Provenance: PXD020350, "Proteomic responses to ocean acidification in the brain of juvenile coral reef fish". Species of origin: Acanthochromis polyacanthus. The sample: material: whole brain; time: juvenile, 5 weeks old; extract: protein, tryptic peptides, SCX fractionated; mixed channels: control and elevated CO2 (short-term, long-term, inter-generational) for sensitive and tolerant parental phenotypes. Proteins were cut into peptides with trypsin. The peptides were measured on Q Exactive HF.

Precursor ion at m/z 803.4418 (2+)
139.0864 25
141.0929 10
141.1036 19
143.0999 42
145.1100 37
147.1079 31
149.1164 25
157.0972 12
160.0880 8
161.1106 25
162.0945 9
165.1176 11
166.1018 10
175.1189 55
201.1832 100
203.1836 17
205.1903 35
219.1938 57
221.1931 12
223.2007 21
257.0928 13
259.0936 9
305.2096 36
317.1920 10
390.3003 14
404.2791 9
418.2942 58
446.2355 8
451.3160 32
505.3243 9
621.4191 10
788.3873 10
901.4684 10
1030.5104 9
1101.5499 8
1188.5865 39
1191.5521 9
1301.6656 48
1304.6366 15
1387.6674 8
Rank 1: (itraq8)-ISAEIAAAEEAAR
Confidence in the match: 99%
Lower-ranked matches: -
Modifications: an iTRAQ 8-plex tag on the N-terminus; Calculated mass: 1604.8677 Da; Precursor mass error: +0.9 ppm; Backbone bonds with an ion: 8 of 12; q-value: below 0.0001; Observed mass: 1604.869 Da; Residues the ladder does not order: A6-E9
Labelled peaks: 175.1189 -> y_1 | 305.2096 -> cleaved tag | 317.1920 -> y_3 | 390.3003 -> a_1 | 418.2942 -> b_1 | 446.2355 -> y_4 | 505.3243 -> b_2 | 788.3873 -> y_8 | 901.4684 -> y_9 | 1030.5104 -> y_10 | 1101.5499 -> y_11 | 1188.5865 -> y_12